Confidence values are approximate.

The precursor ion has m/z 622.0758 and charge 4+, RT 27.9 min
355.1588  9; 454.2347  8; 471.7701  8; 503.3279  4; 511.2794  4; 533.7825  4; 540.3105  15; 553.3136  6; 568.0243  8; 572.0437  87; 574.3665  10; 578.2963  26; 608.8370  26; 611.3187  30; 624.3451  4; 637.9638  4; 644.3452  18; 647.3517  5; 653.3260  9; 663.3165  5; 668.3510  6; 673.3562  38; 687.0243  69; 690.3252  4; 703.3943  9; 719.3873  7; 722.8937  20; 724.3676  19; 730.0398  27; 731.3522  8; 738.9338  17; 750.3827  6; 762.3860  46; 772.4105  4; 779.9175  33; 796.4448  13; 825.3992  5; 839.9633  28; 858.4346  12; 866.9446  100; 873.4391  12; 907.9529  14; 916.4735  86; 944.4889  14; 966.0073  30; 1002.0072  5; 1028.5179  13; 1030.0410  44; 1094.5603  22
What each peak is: 540.3105 is y10++, 608.8370 is y11++, 673.3562 is y12++, 722.8937 is y13++, 779.9175 is y14++, 866.9446 is y15++, 578.2963 is y15+++, 916.4735 is y16++, 611.3187 is y16+++, 966.0073 is y17++, 644.3452 is y17+++, 1030.0410 is y19++, 687.0243 is y19+++, 1094.5603 is y20++, 730.0398 is y20+++, 762.3860 is y21+++, 572.0437 is y21++++, 858.4346 is y15-NH3++, 907.9529 is y16-NH3++
Possible sequences:
1) SIPEGAVVC(+71.04)NVEHHVGDRGVLAR: 0.90
Modifications: propionamide on C9
Formula: C105H173N35O33S
Calculated monoisotopic mass: 2484.2656 Da
Precursor mass error: +3.4 ppm
Intensity explained: 74%
Cleavages seen: 11 of 22
Source protein: Large ribosomal subunit protein uL2z (RPL8A, P46286)
Location: 106-128
Protein's organism: Arabidopsis thaliana
Measured neutral mass: 2484.274 Da

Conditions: Species sampled: Arabidopsis thaliana. The sample: material: rosette leaf, StrepTactin affinity eluate. The protein sample was treated with trypsin for digestion. The spectra were recorded on Q Exactive.